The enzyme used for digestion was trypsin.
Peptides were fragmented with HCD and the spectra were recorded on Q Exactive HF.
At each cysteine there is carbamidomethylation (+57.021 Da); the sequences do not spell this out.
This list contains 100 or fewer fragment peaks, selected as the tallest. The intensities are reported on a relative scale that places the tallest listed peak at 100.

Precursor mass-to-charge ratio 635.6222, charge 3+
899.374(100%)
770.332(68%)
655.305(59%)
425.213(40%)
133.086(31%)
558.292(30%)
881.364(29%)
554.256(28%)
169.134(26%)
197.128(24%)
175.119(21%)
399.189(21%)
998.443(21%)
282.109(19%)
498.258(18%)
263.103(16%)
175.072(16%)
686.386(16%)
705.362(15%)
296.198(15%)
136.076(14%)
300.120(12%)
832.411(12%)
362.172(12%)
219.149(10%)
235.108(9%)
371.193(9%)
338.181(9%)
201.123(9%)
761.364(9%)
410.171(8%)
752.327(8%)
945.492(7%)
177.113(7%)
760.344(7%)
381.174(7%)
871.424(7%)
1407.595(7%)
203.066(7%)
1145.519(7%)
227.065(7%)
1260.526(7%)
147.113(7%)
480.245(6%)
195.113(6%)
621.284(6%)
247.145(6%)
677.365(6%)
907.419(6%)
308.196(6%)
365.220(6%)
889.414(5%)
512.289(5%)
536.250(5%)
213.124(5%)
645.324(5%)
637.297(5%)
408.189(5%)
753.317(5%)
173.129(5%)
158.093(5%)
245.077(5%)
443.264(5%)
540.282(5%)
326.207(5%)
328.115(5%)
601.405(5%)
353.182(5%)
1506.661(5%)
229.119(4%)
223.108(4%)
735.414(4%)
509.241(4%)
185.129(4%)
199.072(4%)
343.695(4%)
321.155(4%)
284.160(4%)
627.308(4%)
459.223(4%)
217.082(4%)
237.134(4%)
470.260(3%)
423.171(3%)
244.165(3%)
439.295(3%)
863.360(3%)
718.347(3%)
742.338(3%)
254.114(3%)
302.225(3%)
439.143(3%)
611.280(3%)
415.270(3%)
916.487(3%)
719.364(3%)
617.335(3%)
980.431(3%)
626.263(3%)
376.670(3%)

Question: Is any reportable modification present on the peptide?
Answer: No modification to report.

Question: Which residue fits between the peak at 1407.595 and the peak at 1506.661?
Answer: Spacing 99.066 -> valine (V), residue mass 99.068.

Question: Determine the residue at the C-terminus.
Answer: Arginine, R.

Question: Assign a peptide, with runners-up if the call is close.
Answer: DSPVVFDFVEDTESYR, probability 0.99

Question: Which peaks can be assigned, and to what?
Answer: {"y1+ +R": 175.119, "y2+ +Y": 338.181, "y3+ +S": 425.213, "y4+ +E": 554.256, "y5+ +T": 655.305, "y6+ +D": 770.332, "y7+ +E": 899.374, "y8+ +V": 998.443, "y9+ +F": 1145.519, "y10+ +D": 1260.526, "y11+ +F": 1407.595, "y12+ +V": 1506.661, "b2+ +DS": 203.066, "b3+ +P": 300.120, "b4+ +V": 399.189, "b5+ +V": 498.258, "b6+ +F": 645.324, "b7+ +D": 760.344, "b8+ +F": 907.419, "y1-NH3+": 158.093, "y2-NH3+": 321.155, "y3-NH3+": 408.189, "y4-H2O+": 536.250, "y5-H2O+": 637.297, "y6-H2O+": 752.327, "y6-H2O++": 376.670, "y7-H2O+": 881.364, "y8-H2O+": 980.431, "b3-H2O+": 282.109, "b4-H2O+": 381.174, "b5-H2O+": 480.245, "b6-H2O+": 627.308, "b7-H2O+": 742.338, "b8-H2O+": 889.414, "a2+": 175.072, "a4+": 371.193, "a5+": 470.260, "int. PV-CO": 169.134, "int. PV": 197.128, "int. DT-H2O": 199.072, "int. VE-CO": 201.123, "int. DT": 217.082, "int. VF-CO": 219.149, "int. ED-H2O": 227.065, "int. VE": 229.119, "int. FD-CO": 235.108, "int. ED": 245.077, "int. VF": 247.145, "int. FD": 263.103, "int. SPV": 284.160, "int. PVV": 296.198, "int. VFD": 362.172, "int. FDF": 410.171, "int. PVVF": 443.264, "int. VFDF": 509.241, "int. PVVFD": 558.292, "int. PVVFDF": 705.362, "immonium Y": 136.076}

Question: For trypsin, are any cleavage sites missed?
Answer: No, none.

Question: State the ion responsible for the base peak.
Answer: m/z: 899.374 | Ion: y7+ | Description: the last 7 residues (EDTESYR), charge 1+

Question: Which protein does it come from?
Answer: Histidine-rich glycoprotein (HRG, A0A452RLF2, Ursus americanus), residues 143 to 158 (shared; other genes: 1).

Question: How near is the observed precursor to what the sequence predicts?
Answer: The m/z calculates to 635.6231, so the error is -1.5 ppm.